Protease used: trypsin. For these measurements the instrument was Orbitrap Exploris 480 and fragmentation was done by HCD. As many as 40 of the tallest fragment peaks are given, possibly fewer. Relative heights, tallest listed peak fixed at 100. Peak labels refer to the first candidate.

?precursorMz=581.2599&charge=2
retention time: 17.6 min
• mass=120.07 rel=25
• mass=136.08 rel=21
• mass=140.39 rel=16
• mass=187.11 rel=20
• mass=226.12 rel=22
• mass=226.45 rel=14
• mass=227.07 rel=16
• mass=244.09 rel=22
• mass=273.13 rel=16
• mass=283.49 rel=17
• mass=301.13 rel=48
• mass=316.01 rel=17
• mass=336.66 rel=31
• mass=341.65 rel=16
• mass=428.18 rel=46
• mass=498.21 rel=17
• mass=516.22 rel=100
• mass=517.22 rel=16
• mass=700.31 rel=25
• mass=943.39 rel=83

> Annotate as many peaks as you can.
{"y1": 120.07, "b2": 301.13, "b4": 516.22, "b6": 700.31, "b8": 943.39, "b4-18": 498.21, "b6-18^2+": 341.65, "a2": 273.13, "internal-QD": 244.09, "internal-PSQD": 428.18, "immonium Y": 136.08}

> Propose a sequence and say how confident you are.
{"HYTNPSQDVT": 0.99}

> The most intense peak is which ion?
m/z 516.22 is labelled b4, which refers to the first 4 residues (HYTN), charge 1+.

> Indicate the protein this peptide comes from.
Immunoglobulin heavy constant alpha 1 (IGHA1, P01876), residues 89 to 98.